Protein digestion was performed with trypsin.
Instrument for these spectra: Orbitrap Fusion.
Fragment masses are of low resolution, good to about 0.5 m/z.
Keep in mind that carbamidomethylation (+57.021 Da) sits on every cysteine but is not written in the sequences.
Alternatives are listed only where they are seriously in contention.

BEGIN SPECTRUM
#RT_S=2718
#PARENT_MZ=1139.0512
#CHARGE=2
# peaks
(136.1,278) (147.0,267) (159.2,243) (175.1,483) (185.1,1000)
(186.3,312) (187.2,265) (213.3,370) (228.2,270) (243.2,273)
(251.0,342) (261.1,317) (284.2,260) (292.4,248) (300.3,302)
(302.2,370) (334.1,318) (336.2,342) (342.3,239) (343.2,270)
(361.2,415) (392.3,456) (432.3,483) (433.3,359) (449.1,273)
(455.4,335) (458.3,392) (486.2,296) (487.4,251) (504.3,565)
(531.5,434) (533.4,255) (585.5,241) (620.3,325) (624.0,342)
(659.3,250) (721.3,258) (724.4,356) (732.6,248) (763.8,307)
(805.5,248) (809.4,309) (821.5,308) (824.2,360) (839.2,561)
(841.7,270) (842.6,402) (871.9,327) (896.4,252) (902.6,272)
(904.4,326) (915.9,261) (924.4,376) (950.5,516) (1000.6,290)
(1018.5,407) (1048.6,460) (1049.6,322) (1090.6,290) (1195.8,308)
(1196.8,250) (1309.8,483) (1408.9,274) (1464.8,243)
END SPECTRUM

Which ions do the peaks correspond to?
imm. Y = 136.1 | y1 = 147.0 | a2 = 159.2 | b3-18 = 284.2 | b3 = 302.2 | y4 = 392.3 | b5-18 = 504.3 | y6 = 620.3 | y9 = 904.4 | b9-18 = 950.5 | y11 = 1048.6 | y11 iso1 = 1049.6 | y12 = 1195.8 | y12 iso1 = 1196.8 | y13 = 1309.8 | y14 = 1408.9

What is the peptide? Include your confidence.
SVDYGIYAVNFSGGQVDITSGK
Probability correct: 99%
Other contenders: nothing close

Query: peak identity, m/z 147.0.
mz=147.0; ion=y1; description=the last residue (K), charge 1+

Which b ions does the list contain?
b3.

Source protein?
Metalloprotease TldD homolog (tldD, P57478), residues 383 to 404.

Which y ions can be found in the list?
y1, y4, y6, y9, y11, y12, y13 and y14.